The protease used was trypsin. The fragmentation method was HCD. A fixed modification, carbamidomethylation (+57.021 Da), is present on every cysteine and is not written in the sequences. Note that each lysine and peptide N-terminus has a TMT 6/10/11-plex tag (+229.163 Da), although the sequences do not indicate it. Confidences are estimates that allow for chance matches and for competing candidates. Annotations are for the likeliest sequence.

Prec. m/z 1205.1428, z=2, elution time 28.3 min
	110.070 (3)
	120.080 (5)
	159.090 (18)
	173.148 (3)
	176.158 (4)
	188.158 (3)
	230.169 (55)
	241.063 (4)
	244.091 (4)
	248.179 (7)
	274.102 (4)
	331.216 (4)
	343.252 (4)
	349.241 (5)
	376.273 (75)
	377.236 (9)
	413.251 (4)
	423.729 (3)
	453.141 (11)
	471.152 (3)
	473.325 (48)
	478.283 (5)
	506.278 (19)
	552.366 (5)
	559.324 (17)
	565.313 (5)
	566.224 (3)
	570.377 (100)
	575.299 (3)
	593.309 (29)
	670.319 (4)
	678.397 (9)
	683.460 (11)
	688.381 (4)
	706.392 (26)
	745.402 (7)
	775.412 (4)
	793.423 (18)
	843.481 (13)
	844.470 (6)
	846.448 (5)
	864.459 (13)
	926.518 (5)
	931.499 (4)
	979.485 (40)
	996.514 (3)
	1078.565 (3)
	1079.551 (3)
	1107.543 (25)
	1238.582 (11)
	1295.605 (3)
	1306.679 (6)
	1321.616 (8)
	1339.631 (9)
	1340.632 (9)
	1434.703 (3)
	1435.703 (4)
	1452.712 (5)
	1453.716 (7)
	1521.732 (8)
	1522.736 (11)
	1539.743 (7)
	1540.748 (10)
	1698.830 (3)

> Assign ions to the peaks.
120.080 is F immonium, 159.090 is W immonium, 230.169 is tag ion, 331.216 is b1, 376.273 is y1, 559.324 is b3, 745.402 is b4, 843.481 is y5, 844.470 is b5, 926.518 is y6-CH4SO, 931.499 is b6, 1078.565 is b7, 1306.679 is b9

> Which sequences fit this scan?
TIDWVSFVEIM[+15.9949]PQNQK [very likely]
Probable co-eluting peptide: FESISADQMTLSWLPPK, 2+, precursor 1204.65. Ions: 473.325 is y2, 506.278 is b2, 570.377 is y3, 593.309 is b3, 683.460 is y4, 706.392 is b4, 793.423 is b5, 864.459 is b6, 979.485 is b7, 1107.543 is b8, 1238.582 is b9, 1339.631 is b10, 1452.712 is b11, 1539.743 is b12